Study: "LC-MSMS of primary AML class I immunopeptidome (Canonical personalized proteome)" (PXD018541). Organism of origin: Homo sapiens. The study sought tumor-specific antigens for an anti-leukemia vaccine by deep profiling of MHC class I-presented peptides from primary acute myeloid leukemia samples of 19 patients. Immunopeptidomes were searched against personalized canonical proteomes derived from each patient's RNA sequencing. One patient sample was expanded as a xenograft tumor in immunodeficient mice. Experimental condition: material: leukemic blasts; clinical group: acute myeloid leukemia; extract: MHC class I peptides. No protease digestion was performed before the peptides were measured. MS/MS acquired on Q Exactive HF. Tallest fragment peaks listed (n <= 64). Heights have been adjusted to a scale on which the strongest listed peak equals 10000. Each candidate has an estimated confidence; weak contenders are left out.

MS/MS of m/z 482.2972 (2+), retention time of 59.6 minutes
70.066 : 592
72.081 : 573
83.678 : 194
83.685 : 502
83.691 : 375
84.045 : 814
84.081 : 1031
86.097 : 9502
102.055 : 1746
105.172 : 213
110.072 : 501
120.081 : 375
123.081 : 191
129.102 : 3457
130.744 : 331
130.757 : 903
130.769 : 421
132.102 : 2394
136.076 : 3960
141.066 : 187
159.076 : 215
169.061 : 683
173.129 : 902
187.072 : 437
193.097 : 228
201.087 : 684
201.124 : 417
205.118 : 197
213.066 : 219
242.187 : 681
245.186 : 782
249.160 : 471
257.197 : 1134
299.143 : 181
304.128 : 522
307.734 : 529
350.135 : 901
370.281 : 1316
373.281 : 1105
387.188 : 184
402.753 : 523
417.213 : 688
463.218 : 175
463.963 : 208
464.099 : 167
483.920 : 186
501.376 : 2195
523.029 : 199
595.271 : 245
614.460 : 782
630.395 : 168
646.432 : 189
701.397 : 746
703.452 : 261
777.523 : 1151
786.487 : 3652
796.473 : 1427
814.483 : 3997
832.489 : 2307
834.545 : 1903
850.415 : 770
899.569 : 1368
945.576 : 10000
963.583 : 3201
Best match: EGYIKKLL
Confidence: 99%
Alternative assignments: none
Modified residues: none; Calculated monoisotopic mass: 962.5801 Da; Precursor mass error: -0.2 ppm; Bond coverage: 7 of 7; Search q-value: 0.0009; Neutral mass: 962.580 Da; Residues the ladder does not order: none
Peak labels:
70.066 : 592 [?]
72.081 : 573 [?]
83.678 : 194 [?]
83.685 : 502 [?]
83.691 : 375 [?]
84.045 : 814 [imm. E-H2O]
84.081 : 1031 [imm. K-NH3]
86.097 : 9502 [imm. L/I]
102.055 : 1746 [a1]
105.172 : 213 [?]
110.072 : 501 [?]
120.081 : 375 [?]
123.081 : 191 [?]
129.102 : 3457 [?]
130.744 : 331 [?]
130.757 : 903 [?]
130.769 : 421 [?]
132.102 : 2394 [y1]
136.076 : 3960 [imm. Y]
141.066 : 187 [?]
159.076 : 215 [a2]
169.061 : 683 [b2-H2O]
173.129 : 902 [?]
187.072 : 437 [b2]
193.097 : 228 [?]
201.087 : 684 [?]
201.124 : 417 [?]
205.118 : 197 [?]
213.066 : 219 [?]
242.187 : 681 [int IK]
245.186 : 782 [y2]
249.160 : 471 [?]
257.197 : 1134 [int KK]
299.143 : 181 [?]
304.128 : 522 [?]
307.734 : 529 [y5²⁺]
350.135 : 901 [b3]
370.281 : 1316 [int IKK]
373.281 : 1105 [y3]
387.188 : 184 [?]
402.753 : 523 [?]
417.213 : 688 [?]
463.218 : 175 [b4]
463.963 : 208 [?]
464.099 : 167 [?]
483.920 : 186 [?]
501.376 : 2195 [y4]
523.029 : 199 [?]
595.271 : 245 [?]
614.460 : 782 [y5]
630.395 : 168 [?]
646.432 : 189 [?]
701.397 : 746 [b6-H2O]
703.452 : 261 [?]
777.523 : 1151 [y6]
786.487 : 3652 [?]
796.473 : 1427 [?]
814.483 : 3997 [b7-H2O]
832.489 : 2307 [b7]
834.545 : 1903 [y7]
850.415 : 770 [?]
899.569 : 1368 [?]
945.576 : 10000 [?]
963.583 : 3201 [prec]